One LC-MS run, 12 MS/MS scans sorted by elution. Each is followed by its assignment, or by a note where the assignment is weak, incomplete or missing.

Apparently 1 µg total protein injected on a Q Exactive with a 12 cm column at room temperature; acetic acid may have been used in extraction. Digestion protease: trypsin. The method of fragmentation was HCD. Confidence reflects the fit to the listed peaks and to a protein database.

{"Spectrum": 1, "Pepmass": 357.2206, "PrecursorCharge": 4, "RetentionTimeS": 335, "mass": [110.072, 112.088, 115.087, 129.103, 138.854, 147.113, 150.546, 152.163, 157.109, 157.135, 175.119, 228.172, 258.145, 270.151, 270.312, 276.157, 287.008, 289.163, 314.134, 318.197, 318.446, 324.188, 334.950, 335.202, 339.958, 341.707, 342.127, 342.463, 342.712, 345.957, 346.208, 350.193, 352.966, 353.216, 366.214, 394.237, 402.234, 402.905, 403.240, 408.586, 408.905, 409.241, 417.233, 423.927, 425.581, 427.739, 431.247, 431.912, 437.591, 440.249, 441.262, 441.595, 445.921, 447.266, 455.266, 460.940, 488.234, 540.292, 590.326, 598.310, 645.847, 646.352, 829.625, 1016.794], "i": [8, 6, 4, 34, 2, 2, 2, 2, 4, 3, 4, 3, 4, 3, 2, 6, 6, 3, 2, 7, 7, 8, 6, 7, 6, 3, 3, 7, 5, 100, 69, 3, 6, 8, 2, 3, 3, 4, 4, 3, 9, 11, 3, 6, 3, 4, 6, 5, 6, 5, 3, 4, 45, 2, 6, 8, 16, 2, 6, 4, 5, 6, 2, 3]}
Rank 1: no confident match
Precursor neutral mass: 1424.853 Da

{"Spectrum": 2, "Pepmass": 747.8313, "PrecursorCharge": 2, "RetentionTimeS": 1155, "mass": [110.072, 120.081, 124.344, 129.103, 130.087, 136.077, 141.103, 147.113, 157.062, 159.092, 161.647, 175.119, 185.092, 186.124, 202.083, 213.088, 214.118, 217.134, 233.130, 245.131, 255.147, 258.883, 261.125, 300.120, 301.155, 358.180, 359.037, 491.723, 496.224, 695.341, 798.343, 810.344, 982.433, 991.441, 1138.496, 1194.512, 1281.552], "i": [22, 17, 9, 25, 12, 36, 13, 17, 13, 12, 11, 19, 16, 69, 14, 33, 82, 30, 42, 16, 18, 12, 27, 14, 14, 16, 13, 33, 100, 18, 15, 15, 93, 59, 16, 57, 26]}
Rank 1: NVSPDPSSSC[+57.0215]GPYK (confidence 0.85)
Precursor error: +1.6 ppm; Precursor neutral mass: 1493.648 Da; Stretches of unproven order: N1-V2, P4-D5, P6-S7, S8-Y13
Labelled peaks: 982.43 (y9+); 214.12 (b2+); 186.12 (a2+); 1194.51 (y11+); 233.13 (internal PY-CO); 136.08 (immonium Y); 491.72 (y9++); 213.09 (internal PD); 261.13 (internal PY); 1281.55 (y12+); 129.10 (y1-H2O+); 147.11 (y1+); 185.09 (internal SP); 798.34 (y7+); 301.16 (b3+); 300.12 (internal SPD); 130.09 (y1-NH3+)

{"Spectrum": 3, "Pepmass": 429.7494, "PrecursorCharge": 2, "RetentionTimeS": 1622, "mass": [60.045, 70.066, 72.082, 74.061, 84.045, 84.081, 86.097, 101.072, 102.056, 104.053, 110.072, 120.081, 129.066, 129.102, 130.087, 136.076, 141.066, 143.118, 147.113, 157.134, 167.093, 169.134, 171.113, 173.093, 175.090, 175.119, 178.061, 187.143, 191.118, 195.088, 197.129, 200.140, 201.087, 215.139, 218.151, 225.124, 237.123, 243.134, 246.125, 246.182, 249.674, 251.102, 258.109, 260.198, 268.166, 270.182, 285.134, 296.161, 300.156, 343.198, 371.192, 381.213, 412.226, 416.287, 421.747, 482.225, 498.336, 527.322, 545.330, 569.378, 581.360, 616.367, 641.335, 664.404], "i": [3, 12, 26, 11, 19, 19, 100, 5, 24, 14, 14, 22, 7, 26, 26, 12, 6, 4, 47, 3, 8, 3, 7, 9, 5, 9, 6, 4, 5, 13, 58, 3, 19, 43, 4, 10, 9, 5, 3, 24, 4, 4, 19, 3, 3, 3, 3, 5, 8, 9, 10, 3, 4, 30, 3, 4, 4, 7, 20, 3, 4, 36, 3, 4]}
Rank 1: ELAEGLVK (confidence 0.90)
Precursor error: -1.8 ppm; Precursor neutral mass: 857.484 Da; Stretches of unproven order: E1-L2, G5-L6
Labelled peaks: 86.10 (immonium L/I); 147.11 (y1+); 215.14 (a2+); 616.37 (y6+); 416.29 (y4+); 130.09 (y1-NH3+); 72.08 (immonium V); 129.10 (y1-H2O+); 246.18 (y2+); 102.06 (a1+); 545.33 (y5+); 258.11 (internal AEG); 84.05 (immonium E-H2O); 84.08 (immonium K-NH3); 201.09 (internal AE); 371.19 (internal LAEG); 225.12 (b2-H2O+); 173.09 (internal AE-CO); 300.16 (internal EGL); 527.32 (y5-H2O+); 171.11 (internal GL); 296.16 (b3-H2O+); 243.13 (b2+); 143.12 (internal GL-CO); 482.23 (b5-H2O+); 270.18 (internal GLV)

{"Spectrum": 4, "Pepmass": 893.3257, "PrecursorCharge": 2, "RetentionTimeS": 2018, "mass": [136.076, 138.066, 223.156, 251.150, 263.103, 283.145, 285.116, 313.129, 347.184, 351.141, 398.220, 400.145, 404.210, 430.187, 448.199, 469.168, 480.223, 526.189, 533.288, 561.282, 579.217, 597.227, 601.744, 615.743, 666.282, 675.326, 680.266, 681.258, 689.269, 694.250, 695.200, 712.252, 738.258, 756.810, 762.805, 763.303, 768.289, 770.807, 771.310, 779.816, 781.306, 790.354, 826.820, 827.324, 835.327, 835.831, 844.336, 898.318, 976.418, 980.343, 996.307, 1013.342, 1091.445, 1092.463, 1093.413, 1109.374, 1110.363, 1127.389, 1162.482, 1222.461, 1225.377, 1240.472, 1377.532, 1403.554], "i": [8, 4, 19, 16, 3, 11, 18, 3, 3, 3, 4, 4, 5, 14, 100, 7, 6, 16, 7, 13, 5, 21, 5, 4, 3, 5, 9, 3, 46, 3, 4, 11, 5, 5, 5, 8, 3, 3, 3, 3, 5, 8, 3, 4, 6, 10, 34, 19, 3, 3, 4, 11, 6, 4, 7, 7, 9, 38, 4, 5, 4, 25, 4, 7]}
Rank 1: unknown
Precursor neutral mass: 1784.637 Da

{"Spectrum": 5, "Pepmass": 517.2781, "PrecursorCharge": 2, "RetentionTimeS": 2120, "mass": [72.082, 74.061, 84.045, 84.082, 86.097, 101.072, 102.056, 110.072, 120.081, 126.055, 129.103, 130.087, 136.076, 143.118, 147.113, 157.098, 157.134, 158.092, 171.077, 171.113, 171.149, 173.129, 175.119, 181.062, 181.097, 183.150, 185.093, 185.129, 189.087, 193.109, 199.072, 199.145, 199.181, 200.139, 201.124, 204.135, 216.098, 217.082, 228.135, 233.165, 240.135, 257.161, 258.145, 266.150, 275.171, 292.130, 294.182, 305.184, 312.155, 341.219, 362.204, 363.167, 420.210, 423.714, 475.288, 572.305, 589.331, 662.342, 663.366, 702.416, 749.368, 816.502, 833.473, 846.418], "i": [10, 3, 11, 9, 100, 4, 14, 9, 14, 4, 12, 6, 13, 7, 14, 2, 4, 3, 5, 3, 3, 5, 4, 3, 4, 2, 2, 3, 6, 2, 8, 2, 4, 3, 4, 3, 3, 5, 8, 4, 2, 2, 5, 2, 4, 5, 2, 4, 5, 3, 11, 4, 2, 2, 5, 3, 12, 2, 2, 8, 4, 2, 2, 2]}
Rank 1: EAKRSNSNK (confidence 0.35); else SSNRRAGSAK (confidence 0.10)
Another sequence also explains some of the peaks.
Precursor neutral mass: 1032.542 Da
Labelled peaks (best match): 147.11 (y1+); 102.06 (a1+); 129.10 (y1-H2O+); 84.05 (immonium E-H2O); 84.08 (immonium K-NH3); 130.09 (y1-NH3+); 312.16 (b3-NH3+); 572.31 (b5+); 833.47 (y7+)
Probably co-isolated: YQALTEPSELDTGK, charge 3, m/z 517.92; its peaks: 204.14 (y2+); 292.13 (b2+); 305.18 (y3+); 363.17 (b3+); 420.21 (y4+); 749.37 (y7+); 846.42 (y8+)

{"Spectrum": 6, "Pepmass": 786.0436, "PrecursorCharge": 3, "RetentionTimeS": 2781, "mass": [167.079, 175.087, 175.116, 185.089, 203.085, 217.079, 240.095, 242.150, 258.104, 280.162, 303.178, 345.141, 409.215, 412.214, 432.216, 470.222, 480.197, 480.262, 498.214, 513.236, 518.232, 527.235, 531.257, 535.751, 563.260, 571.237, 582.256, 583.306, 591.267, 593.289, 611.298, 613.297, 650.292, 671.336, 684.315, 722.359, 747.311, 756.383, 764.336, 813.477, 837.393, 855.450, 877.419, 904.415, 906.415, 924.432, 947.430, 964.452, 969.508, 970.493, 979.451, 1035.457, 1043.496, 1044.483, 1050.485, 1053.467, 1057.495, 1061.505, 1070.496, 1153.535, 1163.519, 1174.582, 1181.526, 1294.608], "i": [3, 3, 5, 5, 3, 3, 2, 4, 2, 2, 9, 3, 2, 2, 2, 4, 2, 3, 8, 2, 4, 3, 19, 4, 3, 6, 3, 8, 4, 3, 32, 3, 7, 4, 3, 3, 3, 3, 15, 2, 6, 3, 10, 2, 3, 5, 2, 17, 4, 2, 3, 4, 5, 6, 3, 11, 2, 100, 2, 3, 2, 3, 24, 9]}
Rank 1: none found
Precursor neutral mass: 2355.109 Da

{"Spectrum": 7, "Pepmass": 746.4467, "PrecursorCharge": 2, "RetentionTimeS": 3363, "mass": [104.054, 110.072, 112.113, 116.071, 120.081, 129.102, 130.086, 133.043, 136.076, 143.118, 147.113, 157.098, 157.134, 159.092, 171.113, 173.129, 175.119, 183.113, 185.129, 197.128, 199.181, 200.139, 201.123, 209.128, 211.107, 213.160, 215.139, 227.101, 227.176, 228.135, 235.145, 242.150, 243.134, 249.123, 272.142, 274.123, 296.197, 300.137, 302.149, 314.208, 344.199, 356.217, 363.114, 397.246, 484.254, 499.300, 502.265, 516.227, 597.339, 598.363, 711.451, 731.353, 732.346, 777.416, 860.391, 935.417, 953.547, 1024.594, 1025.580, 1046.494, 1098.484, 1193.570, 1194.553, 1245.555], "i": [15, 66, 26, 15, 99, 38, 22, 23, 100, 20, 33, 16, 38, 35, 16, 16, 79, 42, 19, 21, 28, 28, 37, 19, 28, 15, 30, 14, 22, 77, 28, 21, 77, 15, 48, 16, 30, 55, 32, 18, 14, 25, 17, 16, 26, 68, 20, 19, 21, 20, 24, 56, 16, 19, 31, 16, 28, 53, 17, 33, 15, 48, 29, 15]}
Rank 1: no confident match
Precursor neutral mass: 1490.879 Da
Seems to contain ions of: LELIANQIVPQVR, charge 2, m/z 746.95; its peaks: 175.12 (y1+); 243.13 (b2+); 356.22 (b3+); 499.30 (y4+); 598.36 (y5+); 711.45 (y6+); 953.55 (y8+); 1024.59 (y9+)

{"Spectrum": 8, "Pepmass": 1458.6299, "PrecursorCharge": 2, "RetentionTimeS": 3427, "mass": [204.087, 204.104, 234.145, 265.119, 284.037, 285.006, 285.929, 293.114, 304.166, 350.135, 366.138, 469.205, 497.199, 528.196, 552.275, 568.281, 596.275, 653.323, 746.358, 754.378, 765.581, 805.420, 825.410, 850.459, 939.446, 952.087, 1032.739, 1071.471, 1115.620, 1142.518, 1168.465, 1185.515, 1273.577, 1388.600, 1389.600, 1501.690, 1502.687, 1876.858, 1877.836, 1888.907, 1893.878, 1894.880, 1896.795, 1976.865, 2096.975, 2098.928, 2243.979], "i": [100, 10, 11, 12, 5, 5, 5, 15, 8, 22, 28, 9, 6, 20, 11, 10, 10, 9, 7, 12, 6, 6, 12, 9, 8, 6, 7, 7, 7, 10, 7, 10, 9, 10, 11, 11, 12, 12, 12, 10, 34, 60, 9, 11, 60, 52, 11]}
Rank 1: no peptide assigned
Precursor neutral mass: 2915.245 Da

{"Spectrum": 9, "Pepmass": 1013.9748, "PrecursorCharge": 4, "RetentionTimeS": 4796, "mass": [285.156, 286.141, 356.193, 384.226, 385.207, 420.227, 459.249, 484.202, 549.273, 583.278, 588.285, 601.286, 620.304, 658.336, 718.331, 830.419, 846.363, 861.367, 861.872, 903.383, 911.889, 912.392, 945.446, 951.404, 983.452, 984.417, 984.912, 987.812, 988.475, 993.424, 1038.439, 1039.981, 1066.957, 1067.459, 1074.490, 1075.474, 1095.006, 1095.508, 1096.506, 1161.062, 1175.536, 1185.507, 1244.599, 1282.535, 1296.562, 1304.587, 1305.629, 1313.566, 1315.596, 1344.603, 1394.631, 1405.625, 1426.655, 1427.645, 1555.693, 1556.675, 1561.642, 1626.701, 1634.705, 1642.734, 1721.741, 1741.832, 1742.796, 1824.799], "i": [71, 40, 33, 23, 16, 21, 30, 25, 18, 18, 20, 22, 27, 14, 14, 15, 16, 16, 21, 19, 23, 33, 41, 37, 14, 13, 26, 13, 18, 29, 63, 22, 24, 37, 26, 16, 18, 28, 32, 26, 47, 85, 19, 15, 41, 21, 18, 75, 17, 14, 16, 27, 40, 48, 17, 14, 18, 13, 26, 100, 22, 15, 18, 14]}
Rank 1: no reliable match
Precursor neutral mass: 4051.870 Da

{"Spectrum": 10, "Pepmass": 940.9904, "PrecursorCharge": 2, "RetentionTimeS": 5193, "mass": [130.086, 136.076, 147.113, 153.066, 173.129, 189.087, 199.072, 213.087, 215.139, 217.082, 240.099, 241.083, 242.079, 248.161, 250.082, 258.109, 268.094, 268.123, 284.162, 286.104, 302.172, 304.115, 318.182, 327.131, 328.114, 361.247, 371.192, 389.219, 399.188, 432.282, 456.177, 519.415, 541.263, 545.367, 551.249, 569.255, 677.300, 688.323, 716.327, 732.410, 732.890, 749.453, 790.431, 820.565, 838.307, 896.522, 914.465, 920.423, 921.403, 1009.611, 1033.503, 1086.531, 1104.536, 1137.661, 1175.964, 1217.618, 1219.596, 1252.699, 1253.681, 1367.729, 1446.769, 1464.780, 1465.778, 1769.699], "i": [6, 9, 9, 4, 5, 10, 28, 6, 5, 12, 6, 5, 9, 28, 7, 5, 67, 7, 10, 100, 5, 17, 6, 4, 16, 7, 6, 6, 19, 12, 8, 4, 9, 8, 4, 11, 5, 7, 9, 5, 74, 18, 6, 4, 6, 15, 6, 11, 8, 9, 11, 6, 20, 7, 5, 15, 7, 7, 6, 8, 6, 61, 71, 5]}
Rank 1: none found
Precursor neutral mass: 1879.966 Da

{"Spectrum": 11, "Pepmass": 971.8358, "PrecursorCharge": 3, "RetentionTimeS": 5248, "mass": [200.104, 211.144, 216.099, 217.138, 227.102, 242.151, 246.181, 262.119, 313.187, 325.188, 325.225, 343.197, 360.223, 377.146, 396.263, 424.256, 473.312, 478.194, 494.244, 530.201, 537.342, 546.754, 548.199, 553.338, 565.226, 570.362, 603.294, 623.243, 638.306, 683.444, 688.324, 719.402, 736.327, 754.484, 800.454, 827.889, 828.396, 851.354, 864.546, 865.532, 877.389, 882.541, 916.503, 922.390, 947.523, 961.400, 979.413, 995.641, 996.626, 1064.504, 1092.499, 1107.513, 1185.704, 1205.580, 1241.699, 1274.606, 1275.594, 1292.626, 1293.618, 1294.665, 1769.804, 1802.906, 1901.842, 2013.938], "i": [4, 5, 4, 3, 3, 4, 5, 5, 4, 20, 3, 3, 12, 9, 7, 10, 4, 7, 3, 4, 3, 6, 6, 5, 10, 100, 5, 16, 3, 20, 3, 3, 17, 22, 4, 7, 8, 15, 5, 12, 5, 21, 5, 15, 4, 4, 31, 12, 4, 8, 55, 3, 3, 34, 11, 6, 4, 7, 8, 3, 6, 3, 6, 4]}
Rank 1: no peptide assigned
Precursor neutral mass: 2912.486 Da

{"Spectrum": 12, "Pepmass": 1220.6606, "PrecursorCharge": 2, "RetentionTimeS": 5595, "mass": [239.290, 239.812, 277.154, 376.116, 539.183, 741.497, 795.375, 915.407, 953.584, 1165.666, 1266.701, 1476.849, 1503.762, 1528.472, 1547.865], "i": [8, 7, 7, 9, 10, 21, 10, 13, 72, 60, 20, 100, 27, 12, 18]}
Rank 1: unassigned
Precursor neutral mass: 2439.307 Da